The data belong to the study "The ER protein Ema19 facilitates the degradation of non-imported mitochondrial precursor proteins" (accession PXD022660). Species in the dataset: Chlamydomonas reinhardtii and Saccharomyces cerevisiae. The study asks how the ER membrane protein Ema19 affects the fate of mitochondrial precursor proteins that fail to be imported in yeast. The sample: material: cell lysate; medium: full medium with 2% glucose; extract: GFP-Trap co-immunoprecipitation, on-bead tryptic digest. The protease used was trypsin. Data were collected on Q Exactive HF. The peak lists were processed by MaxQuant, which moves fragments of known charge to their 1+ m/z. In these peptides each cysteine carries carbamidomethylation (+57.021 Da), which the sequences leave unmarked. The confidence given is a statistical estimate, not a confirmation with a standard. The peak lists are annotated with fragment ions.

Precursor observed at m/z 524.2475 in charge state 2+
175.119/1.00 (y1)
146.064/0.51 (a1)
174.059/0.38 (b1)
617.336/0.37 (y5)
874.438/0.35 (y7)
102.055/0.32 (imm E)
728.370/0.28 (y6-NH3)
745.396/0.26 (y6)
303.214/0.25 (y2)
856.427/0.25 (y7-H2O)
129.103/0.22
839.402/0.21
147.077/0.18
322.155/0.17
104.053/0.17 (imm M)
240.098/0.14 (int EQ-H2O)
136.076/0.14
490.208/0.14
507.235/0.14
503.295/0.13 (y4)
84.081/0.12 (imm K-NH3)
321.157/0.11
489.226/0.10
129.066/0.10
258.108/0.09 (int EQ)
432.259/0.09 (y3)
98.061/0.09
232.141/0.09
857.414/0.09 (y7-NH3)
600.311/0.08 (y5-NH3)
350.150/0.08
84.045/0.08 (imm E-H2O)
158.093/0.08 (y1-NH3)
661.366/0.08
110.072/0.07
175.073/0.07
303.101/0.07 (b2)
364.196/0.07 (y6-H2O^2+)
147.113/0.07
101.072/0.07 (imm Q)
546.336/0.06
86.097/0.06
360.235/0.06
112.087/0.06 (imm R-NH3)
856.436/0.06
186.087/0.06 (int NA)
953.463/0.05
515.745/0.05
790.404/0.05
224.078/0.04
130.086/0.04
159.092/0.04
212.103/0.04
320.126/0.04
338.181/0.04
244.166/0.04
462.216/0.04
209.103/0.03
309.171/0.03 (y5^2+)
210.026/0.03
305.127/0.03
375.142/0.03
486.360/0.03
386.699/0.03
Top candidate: [+42.0106]-MEQNAEKR
Posterior probability: 99%
Modifications: acetylation on the N-terminus
Precursor mass error: -1.0 ppm
Explained intensity: 65%
Bond coverage: 7 of 7
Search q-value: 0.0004
Source protein: tRNA-dihydrouridine(47) synthase [NAD(P)(+)] (DUS3, Q06053)
Observed mass: 1046.480 Da
Order taken from the database: none